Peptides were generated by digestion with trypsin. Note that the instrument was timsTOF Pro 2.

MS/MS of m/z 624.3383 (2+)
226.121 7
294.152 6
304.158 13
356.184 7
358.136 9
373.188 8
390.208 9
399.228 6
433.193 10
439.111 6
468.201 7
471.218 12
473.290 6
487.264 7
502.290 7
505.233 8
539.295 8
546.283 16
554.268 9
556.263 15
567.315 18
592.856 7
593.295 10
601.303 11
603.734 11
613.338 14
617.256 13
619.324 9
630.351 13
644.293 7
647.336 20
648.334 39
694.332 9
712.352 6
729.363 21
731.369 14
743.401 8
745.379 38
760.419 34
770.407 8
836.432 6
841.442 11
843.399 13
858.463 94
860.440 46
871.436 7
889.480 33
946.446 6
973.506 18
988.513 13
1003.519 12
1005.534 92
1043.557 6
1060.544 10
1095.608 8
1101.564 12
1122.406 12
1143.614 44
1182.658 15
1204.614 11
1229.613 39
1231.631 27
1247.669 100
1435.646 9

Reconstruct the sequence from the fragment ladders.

The precursor is at m/z 624.3383, its charge is 2+, and its neutral mass is 1246.662 Da.

y series (read from the C-terminus; start 19.018, water plus a proton):
y(n) 502.290: +483.272 = a gap, not read here
y(n) 630.351: +128.061 = Q
y(n) 745.379: +115.028 = D
y(n) 858.463: +113.084 = L/I
y(n) 1005.534: +147.071 = F
Beyond the last y ion, up to the whole peptide (MH+): 242.14 = perhaps E + L/I, or K + N (order unknown)

b ladder from the N-terminus, baseline proton = 1.007:
b(n) 390.208: +389.201 = a gap, not read here
b(n) 860.440: +470.232 = a gap, not read here
b(n) 973.506: +113.066 = L/I
b(n) 1101.564: +128.058 = Q
Between the last b ion and the whole peptide (MH+ - H2O): 128.09 = K

Across the two ladders, b 860.440 to the complement of y 502.290: 114.05 = N

Putting the steps together: [242.14 Da]FLDQNLQK. This is not a full sequence. Each L may be isoleucine.

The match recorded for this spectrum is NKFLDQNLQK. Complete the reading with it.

242.14: NK, 242.138 by calculation
Peptide mass: 1246.667 Da (calculated).

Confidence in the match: 99%
Peak annotations:
- 502.290: y4+
- 630.351: y5+
- 745.379: y6+
- 858.463: y7+
- 1005.534: y8+
- 567.315: y9++
- 390.208: b3+
- 860.440: b7+
- 973.506: b8+
- 487.264: b8++
- 1101.564: b9+
- 613.338: y5-NH3+
- 841.442: y7-NH3+
- 988.513: y8-NH3+
- 226.121: b2-NH3+
- 373.188: b3-NH3+
- 601.303: b5-NH3+
- 729.363: b6-NH3+
- 843.399: b7-NH3+
- 1247.669: precursor+
- 471.218: internal LDQN
Probable co-eluting peptide: ADGNQLTLEER, charge 2, m/z 623.31; its peaks: y2+ 304.158, b4+ 358.136, y4+ 546.283, y5+ 647.336, y6+ 760.419